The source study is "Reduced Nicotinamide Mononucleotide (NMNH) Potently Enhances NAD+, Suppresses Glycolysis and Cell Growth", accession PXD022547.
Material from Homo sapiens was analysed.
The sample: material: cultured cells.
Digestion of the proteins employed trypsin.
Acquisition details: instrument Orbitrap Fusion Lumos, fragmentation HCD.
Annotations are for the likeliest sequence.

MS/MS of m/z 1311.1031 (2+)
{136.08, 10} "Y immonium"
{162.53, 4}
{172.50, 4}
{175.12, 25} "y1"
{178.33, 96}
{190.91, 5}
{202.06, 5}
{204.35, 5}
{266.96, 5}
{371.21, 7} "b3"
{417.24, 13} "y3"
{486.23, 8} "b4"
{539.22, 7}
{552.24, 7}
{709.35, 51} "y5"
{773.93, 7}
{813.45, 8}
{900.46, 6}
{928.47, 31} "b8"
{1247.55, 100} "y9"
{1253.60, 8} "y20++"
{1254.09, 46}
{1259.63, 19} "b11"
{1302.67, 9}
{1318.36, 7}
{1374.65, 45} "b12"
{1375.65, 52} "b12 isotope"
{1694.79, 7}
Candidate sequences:
* DVRDTVLEPYADPYYDYEIER, probability 90%
Molecular formula: C118H169N27O41; Monoisotopic mass: 2620.1969 Da; Error: -2.0 ppm; Matched intensity: 62%; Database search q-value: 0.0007; Taxon: Homo sapiens; Neutral mass: 2620.192 Da